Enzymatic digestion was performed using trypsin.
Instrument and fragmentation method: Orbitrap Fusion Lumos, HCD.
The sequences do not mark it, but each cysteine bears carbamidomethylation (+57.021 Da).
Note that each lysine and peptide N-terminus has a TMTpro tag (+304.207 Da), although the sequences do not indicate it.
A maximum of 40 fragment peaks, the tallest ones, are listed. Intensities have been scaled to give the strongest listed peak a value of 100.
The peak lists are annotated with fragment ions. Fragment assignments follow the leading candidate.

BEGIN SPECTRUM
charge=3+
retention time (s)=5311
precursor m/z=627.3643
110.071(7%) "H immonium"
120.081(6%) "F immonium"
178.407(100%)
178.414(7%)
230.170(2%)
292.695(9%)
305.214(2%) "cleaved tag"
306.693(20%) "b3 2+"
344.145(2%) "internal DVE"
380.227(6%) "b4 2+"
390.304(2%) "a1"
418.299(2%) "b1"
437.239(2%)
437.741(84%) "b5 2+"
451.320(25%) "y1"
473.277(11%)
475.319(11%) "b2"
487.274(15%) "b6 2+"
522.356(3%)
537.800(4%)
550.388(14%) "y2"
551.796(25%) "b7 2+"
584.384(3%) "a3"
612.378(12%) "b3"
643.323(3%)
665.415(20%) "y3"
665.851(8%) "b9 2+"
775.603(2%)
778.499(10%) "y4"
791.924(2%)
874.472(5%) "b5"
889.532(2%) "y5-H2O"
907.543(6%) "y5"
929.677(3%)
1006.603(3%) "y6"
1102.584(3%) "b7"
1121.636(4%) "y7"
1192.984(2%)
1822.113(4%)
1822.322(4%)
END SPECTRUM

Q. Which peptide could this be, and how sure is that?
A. IGHFDVEIDVK (confidence 99%)

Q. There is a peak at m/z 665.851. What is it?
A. Identity of m/z 665.851: b9 2+ - the first 9 residues (IGHFDVEID), charge 2+.

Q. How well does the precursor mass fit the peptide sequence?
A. Error in ppm: +0.5 (calculated m/z 627.3640).

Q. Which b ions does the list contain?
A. b1, b2, b3, b4, b5, b6, b7 and b9.